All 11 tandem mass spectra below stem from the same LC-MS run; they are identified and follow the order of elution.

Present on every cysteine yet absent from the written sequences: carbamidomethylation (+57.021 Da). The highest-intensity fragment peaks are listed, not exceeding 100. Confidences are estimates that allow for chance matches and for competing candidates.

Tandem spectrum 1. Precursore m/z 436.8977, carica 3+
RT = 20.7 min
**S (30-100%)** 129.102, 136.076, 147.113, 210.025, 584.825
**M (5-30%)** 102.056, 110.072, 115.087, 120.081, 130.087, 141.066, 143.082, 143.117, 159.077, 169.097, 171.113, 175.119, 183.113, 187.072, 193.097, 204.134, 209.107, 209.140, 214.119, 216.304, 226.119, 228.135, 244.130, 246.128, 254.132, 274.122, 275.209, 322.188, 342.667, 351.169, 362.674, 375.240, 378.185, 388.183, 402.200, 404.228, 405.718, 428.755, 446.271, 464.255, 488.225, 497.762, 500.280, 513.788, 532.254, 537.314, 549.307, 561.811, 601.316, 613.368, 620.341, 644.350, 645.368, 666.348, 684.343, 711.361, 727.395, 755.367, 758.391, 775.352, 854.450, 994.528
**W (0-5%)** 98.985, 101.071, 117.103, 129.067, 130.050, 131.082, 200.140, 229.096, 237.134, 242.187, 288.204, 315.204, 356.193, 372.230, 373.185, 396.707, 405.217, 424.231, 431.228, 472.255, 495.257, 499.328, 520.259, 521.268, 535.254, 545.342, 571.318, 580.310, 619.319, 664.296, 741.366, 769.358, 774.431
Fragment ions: y1-H2O 129.102 | y1 147.113 | imm(Y) 136.076 | y1-NH3 130.087 | imm(E) 102.056 | a2 159.077 | y8++ 497.762 | y8 994.528 | y2 275.209 | y9++ 561.811 | b2 187.072 | y10++ 619.319 | precursor-NH3+++ 431.228 | y4-NH3 499.328 | y6 774.431 | b5 535.254 | b6 664.296 | imm(Q) 101.071
Potential peptides:
1. ADKGYEEQLKK | 99%
Elemental formula: C57H93N15O20 | Precursor mass error: -0.7 ppm | Explained intensity: 27% | Organism: Ectocarpus siliculosus | Neutral mass: 1307.671 Da

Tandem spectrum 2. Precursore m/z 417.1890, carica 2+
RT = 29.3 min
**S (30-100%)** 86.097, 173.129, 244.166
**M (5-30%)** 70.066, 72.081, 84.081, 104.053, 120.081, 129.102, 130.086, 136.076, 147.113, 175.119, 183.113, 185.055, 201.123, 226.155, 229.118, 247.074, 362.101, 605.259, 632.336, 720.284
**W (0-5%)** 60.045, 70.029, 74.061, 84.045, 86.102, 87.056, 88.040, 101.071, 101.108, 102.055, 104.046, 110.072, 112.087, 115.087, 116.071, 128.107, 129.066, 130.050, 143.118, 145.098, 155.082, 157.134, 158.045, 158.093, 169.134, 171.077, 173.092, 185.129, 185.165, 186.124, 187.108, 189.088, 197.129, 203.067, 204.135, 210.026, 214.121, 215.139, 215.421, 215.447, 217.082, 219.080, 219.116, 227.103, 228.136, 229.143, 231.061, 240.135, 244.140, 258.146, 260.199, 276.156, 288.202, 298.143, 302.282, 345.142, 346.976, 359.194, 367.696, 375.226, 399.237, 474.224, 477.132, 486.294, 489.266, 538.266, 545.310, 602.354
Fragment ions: y2 244.166 | imm(L/I) 86.097 | a2 201.123 | y1-H2O 129.102 | y1 147.113 | b2 229.118 | imm(P) 70.066 | imm(K-NH3) 84.081 | imm(M) 104.053 | y2-H2O 226.155 | internal-DMD 362.101 | y5 605.259 | y1-NH3 130.086 | y6 720.284 | internal-DM 247.074 | internal-DM-CO 219.080 | imm(D) 88.040 | internal-DD 231.061 | internal-DD-CO 203.067 | imm(K) 101.108 | y3 359.194 | internal-DMDD 477.132 | y4 474.224
Potential peptides:
1. LDMDDPK | 99%
Elemental formula: C34H56N8O14S | Precursor mass error: -0.3 ppm | Explained intensity: 63% | Organism: Ectocarpus siliculosus | Neutral mass: 832.363 Da

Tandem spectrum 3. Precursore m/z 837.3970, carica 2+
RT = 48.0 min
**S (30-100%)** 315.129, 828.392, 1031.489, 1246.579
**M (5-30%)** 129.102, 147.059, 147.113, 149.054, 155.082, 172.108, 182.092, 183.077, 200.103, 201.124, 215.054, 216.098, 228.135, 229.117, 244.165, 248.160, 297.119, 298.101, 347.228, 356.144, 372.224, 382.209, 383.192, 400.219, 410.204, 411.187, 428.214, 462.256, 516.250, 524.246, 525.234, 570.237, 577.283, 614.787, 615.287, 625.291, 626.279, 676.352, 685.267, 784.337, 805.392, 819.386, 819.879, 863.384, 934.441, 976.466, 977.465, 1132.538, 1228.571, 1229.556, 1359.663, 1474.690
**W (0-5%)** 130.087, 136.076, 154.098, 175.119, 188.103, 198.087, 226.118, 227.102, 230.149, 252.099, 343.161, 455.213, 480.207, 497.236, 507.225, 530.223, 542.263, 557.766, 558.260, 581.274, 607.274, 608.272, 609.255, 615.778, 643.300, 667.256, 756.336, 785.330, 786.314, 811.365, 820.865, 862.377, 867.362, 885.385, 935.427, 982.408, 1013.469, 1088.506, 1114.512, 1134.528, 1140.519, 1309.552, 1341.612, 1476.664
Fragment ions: y9 1031.489 | b3 315.129 | y11 1246.579 | precursor-H2O++ 828.392 | y10 1132.538 | b2 200.103 | y2 248.160 | b3-H2O 297.119 | b6-NH3 626.279 | a2 172.108 | internal-NT 216.098 | y5 577.283 | y1-H2O 129.102 | b3-NH3 298.101 | y4 462.256 | internal-PEEVDD 685.267 | y13 1474.690 | y11-NH3 1229.556 | y6 676.352 | b4-NH3 411.187 | y7 805.392 | y1 147.113 | b4 428.214 | b2-NH3 183.077 | b6-H2O 625.291 | internal-VT 201.124 | a4 400.219 | b4-H2O 410.204 | y12 1359.663 | b5-H2O 524.246 | y3 347.228 | b5-NH3 525.234 | y9++ 516.250 | b2-H2O 182.092 | y8 934.441 | internal-PEE 356.144 | y11-H2O 1228.571 | internal-PEEVD 570.237 | internal-IN 228.135 | y11-H2O++ M+1 615.287 | internal-DI 229.117 | y11-H2O++ 614.787 | internal-PEEV 455.213 | y1-NH3 130.087 | y9-H2O 1013.469 | b6 643.300 | internal-DIN 343.161 | y2-H2O 230.149 | b12-H2O 1309.552 | internal-NT-CO 188.103 | y10-NH3++ 558.260 | y10-H2O++ 557.766 | internal-PE 227.102 | internal-NT-H2O 198.087
Potential peptides:
1. QADINTPEEVDDVTK | 99%
Elemental formula: C69H112N18O30 | Precursor mass error: +0.2 ppm | Explained intensity: 74% | Organism: Ectocarpus siliculosus | Neutral mass: 1672.779 Da

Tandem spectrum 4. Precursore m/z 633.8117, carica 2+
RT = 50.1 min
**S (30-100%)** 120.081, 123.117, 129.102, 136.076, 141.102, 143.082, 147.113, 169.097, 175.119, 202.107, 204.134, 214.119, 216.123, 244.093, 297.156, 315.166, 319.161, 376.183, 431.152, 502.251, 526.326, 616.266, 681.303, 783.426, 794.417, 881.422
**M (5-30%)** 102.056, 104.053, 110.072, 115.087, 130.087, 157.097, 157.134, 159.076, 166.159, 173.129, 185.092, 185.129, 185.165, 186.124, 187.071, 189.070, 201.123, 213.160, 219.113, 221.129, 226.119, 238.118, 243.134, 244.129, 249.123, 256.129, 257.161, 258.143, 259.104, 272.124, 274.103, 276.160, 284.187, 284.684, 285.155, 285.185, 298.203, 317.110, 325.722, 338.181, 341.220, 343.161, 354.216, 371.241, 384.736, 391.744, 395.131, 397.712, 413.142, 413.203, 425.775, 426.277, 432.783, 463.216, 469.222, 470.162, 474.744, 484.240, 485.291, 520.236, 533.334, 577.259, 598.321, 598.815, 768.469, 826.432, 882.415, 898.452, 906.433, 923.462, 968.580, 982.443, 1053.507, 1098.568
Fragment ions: y5 681.303 | b3 214.119 | b2 143.082 | y1 175.119 | imm(Y) 136.076 | y7 881.422 | a2 115.087 | y3 469.222 | a3 186.124 | y9 1053.507 | y2 338.181 | b4 285.155 | a4 257.161 | imm(M) 104.053
Potential peptides:
1. AAAATSIPDMYR | 99%
Elemental formula: C54H87N15O18S | Precursor mass error: +1.1 ppm | Explained intensity: 17% | Organism: Ectocarpus siliculosus | Neutral mass: 1265.609 Da
Another precursor seems to contribute: APSIDPALPEEK, charge 2, m/z 633.83; its peaks: y1 147.113 | b2 169.097 | b3 256.129 | b5 484.240 | y4 502.251 | y7 783.426 | y8 898.452 | y10 1098.568

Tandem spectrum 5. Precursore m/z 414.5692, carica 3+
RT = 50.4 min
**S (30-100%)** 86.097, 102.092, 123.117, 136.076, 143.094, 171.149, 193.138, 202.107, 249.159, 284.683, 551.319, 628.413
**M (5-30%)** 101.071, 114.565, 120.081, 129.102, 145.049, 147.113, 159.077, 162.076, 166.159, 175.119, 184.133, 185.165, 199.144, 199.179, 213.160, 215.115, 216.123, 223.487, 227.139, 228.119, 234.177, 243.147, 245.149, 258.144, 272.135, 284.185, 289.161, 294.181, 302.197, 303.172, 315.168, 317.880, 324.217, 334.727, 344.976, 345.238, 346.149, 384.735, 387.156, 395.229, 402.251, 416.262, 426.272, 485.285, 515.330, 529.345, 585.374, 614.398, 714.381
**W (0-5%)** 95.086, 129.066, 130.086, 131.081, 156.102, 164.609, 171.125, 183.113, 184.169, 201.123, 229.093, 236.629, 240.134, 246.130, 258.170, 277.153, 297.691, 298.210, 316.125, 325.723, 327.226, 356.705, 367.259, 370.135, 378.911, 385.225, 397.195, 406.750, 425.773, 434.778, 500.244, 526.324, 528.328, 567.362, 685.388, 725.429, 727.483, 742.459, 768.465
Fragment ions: imm(L/I) 86.097 | y5 614.398 | y4 515.330 | y3 402.251 | y1 175.119 | imm(Q) 101.071 | y2-NH3 272.135 | b5 387.156 | y2 289.161 | b2 159.077 | y6 742.459 | a2 131.081 | y3-NH3 385.225 | b5-NH3 370.135 | y6-NH3 725.429 | y4++ 258.170 | b6 500.244
Potential peptides:
1. ASGGNIQVLINR | 90%
Elemental formula: C52H92N18O17 | Precursor mass error: -2.4 ppm | Explained intensity: 14% | Organism: Ectocarpus siliculosus | Neutral mass: 1240.686 Da
Another precursor seems to contribute: VVVLLAGR, charge 2, m/z 413.78; its peaks: b2 199.144 | b3 298.210 | y4 416.262 | y5 529.345 | y6 628.413 | y7 727.483

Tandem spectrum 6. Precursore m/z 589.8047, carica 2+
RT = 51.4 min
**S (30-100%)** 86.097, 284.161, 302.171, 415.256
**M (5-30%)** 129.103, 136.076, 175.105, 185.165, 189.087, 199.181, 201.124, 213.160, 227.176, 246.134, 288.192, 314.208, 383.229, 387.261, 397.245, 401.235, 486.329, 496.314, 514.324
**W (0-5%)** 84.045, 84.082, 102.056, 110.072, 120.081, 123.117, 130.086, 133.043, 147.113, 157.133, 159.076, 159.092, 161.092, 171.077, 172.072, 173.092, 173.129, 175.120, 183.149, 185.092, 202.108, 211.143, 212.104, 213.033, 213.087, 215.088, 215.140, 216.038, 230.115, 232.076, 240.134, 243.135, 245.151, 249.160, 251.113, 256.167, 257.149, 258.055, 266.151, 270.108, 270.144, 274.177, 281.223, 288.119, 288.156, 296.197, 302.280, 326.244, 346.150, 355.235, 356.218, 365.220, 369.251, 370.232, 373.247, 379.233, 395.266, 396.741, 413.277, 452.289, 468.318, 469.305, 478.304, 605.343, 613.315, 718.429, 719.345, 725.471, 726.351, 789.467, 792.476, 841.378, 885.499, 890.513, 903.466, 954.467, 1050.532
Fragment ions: imm(L/I) 86.097 | b2 159.076 | y1 175.120 | y7 789.467 | imm(C(cam)) 133.043 | y6 718.429 | y5 605.343 | y7-CH4SO 725.471 | y8-CH4SO 885.499 | b3 230.115 | b3-H2O 212.104
Potential peptides:
1. TGACAIM(+15.99)ALVR | 90%
Elemental formula: C48H87N15O15S2 | Precursor mass error: +0.1 ppm | Explained intensity: 10% | Organism: Ectocarpus siliculosus | Neutral mass: 1177.595 Da

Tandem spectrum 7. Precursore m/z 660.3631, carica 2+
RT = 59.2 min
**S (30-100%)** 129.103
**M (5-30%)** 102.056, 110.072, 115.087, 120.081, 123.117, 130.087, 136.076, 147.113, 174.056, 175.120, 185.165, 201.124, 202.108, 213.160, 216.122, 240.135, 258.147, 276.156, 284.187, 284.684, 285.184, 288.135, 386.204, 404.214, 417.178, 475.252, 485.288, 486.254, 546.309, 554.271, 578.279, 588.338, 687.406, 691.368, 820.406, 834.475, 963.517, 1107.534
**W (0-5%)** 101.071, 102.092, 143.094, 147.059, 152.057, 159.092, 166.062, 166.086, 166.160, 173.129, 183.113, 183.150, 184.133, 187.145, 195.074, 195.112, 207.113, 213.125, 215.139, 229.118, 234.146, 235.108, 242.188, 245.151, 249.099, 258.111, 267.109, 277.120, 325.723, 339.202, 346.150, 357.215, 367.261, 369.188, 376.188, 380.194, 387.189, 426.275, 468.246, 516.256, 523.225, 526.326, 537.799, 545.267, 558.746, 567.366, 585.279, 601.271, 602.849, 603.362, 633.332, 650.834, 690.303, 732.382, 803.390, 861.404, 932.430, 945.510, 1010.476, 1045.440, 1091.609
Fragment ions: y1-H2O 129.103 | a2 201.124 | y8 963.517 | y9++ 546.309 | y1 147.113 | y7 834.475 | imm(F) 120.081 | y4 475.252 | y5 588.338 | y2-H2O 258.147 | b4 486.254 | imm(E) 102.056 | y6 687.406 | y1-NH3 130.087 | y2 276.156 | y3 404.214 | y3-H2O 386.204 | b2 229.118 | y3-NH3 387.189 | imm(Q) 101.071 | y9 1091.609 | b4-H2O 468.246 | y10++ 602.849 | b3 357.215 | y8-H2O 945.510 | y9-NH3++ 537.799 | b5 633.332 | b3-H2O 339.202 | internal-EFV 376.188
Potential peptides:
1. DLKEFVLAQEK | 99%
Elemental formula: C60H98N14O19 | Precursor mass error: -1.2 ppm | Explained intensity: 48% | Organism: Ectocarpus siliculosus | Neutral mass: 1318.712 Da

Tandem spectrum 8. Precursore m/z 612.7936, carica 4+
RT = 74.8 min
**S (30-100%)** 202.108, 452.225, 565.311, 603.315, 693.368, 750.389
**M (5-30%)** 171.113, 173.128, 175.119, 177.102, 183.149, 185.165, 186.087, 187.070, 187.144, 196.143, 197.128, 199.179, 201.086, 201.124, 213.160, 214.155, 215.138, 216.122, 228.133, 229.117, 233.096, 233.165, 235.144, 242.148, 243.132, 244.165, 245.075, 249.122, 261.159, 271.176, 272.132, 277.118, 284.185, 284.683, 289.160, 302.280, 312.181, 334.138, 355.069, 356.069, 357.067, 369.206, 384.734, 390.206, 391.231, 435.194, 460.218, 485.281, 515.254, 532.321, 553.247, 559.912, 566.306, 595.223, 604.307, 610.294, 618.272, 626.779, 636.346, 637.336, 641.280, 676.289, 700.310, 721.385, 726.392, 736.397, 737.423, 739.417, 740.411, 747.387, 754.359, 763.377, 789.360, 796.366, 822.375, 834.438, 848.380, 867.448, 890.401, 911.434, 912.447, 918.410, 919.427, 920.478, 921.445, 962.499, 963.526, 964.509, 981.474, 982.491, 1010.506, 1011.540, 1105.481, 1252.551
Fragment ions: y7 750.389 | y3 452.225 | y4 565.311 | y6 693.368 | y1 175.119 | internal-EGF 334.138 | b8 919.427 | b8++ 460.218 | y5 636.346 | b10++ 553.247 | a2 187.144 | b10 1105.481 | b2 215.138 | b2-H2O 197.128 | b11++ 626.779 | b11 1252.551 | internal-GGA 186.087 | y2 289.160 | b11-NH3++ 618.272 | b12++ 700.310 | internal-GLG 228.133 | b7 848.380 | internal-GAI 242.148 | y3-NH3 435.194 | y2-NH3 272.132
Potential peptides:
1. LTM(+15.99)KDNEAEGFFEGLGGAIYNR | 99%
Elemental formula: C107H162N28O36S | Precursor mass error: +1.0 ppm | Explained intensity: 38% | Organism: Ectocarpus siliculosus | Neutral mass: 2447.145 Da

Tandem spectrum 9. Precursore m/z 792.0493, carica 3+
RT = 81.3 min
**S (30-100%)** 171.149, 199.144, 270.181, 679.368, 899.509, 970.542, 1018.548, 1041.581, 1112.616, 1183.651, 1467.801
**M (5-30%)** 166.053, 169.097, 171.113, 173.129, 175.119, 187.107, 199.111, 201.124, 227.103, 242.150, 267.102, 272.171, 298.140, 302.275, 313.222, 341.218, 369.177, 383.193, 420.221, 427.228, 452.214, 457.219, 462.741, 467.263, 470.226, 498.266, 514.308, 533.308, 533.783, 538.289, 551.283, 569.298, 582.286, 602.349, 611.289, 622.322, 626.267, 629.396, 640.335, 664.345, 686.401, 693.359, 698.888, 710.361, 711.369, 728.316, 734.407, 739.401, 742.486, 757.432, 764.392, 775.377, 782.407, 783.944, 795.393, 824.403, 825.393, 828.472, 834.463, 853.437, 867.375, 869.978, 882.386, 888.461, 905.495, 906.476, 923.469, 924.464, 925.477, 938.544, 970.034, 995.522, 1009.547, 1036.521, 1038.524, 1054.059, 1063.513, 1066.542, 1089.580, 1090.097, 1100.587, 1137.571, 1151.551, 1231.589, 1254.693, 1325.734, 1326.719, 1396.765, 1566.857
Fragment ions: y8 905.495 | b4 457.219 | y4 420.221 | y6 664.345 | y1 175.119 | y5 533.308 | b8 824.403 | b7 710.361 | y10 1151.551 | y8-NH3 888.461 | b6 611.289 | y9 1036.521 | y7-NH3 775.377 | b9 923.469
Potential peptides:
1. HYGVPGVNVDGQDMLQMLSTGR | 90%
Elemental formula: C100H160N30O33S2 | Precursor mass error: +2.3 ppm | Explained intensity: 12% | Organism: Ectocarpus siliculosus | Neutral mass: 2373.126 Da
Another precursor seems to contribute: VVAAPEAATVAAAAAAAAAAATAGGKPR, charge 3, m/z 792.77; its peaks: b2 199.144 | b3 270.181 | y2 272.171 | b4 341.218 | y5 514.308 | y8 757.432 | y9 828.472 | y10 899.509 | y11 970.542 | y12 1041.581 | y13 1112.616 | y14 1183.651 | y15 1254.693 | y16 1325.734 | y17 1396.765 | y18 1467.801

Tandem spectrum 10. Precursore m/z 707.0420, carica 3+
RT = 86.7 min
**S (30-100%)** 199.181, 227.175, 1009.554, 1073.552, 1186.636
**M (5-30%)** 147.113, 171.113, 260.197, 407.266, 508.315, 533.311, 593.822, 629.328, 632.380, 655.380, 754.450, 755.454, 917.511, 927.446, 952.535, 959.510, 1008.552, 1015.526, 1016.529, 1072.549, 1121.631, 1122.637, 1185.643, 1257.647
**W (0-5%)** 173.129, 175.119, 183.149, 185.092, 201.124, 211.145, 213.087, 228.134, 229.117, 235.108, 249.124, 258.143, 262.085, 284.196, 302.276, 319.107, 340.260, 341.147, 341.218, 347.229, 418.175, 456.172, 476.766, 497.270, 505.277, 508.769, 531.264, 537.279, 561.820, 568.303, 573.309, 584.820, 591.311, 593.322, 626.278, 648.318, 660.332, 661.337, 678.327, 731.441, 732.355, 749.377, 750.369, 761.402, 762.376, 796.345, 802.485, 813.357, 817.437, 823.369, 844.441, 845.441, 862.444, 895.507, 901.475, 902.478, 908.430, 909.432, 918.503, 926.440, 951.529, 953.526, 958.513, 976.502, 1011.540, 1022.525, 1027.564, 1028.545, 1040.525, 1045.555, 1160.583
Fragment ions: y1 147.113 | y2 260.197 | y11 1257.647 | y11++ 629.328 | y19-H2O++ 1015.526 | y5 632.380 | y4 533.311 | b10 959.510 | y8 917.511 | y7 802.485 | y3 347.229 | y10 1160.583 | b6-H2O 497.270 | b8 749.377 | y6 731.441 | y9-NH3 1028.545 | y9 1045.555 | b7-H2O 568.303 | b9-H2O M+1 845.441 | y9-H2O 1027.564 | b9-H2O 844.441
Potential peptides:
1. ASIGSVAYLPDQDAVVWSIK | 90%
Elemental formula: C97H151N23O30 | Precursor mass error: +2.1 ppm | Explained intensity: 12% | Organism: Ectocarpus siliculosus | Neutral mass: 2118.104 Da
Another precursor seems to contribute: LIIGGGM(+15.99)VFTFLK, charge 2, m/z 706.40; its peaks: b2 227.175 | b3 340.260 | y3 407.266 | y4 508.315 | y5 655.380 | y6 754.450 | y10 1072.549

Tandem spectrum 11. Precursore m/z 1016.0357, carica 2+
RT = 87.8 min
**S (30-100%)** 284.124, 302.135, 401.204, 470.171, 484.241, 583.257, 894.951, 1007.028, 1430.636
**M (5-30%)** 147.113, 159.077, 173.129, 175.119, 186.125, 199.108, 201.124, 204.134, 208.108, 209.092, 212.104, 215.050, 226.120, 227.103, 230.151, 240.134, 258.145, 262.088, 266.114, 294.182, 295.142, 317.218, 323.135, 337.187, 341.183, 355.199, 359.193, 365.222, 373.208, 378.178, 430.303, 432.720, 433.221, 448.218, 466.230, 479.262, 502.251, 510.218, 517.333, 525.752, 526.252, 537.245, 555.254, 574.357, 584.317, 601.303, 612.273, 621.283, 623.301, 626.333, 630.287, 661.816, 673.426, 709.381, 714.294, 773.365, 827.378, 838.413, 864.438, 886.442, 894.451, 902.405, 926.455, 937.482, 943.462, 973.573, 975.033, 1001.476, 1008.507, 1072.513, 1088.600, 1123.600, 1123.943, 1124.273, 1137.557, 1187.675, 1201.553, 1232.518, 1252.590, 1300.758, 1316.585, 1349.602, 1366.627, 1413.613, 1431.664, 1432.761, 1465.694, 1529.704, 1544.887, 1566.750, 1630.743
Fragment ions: b5-NH3 470.171 | precursor-H2O++ 1007.028 | b6-NH3 583.257 | y6 574.357 | y2 204.134 | y11 1088.600 | b4-NH3 323.135 | b7-NH3 714.294 | y3 317.218 | y13 1300.758 | y12 1187.675 | y1 147.113 | internal-GSI 258.145 | y7 673.426 | b2-NH3 209.092 | b3-NH3 266.114 | internal-GSI-H2O 240.134 | y10 973.573 | b8-NH3 827.378 | y4 430.303 | b9-NH3 926.455 | b2-H2O 208.108 | y15 1544.887 | internal-GGM(+15.99) 262.088 | y5 517.333 | b2 226.120 | b9 943.462 | internal-PGG 212.104 | y2-H2O 186.125
Potential peptides:
1. QPGGM(+15.99)LMLVDNSVVGSIIGK | 99%
Elemental formula: C87H151N23O28S2 | Precursor mass error: +1.4 ppm | Explained intensity: 31% | Organism: Ectocarpus siliculosus | Neutral mass: 2030.057 Da

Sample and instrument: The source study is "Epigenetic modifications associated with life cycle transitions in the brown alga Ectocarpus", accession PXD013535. The origin of the sample is Ectocarpus siliculosus. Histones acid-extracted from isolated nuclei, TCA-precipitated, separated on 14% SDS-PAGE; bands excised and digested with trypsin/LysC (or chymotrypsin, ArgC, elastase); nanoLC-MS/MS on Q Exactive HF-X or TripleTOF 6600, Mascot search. Recorded for this sample: strain: Ec32; material: histones from isolated nuclei; extract: acid-extracted histones, SDS-PAGE gel band, protease digest. Digestion of the proteins employed trypsin. Measured on Q Exactive HF-X (HCD).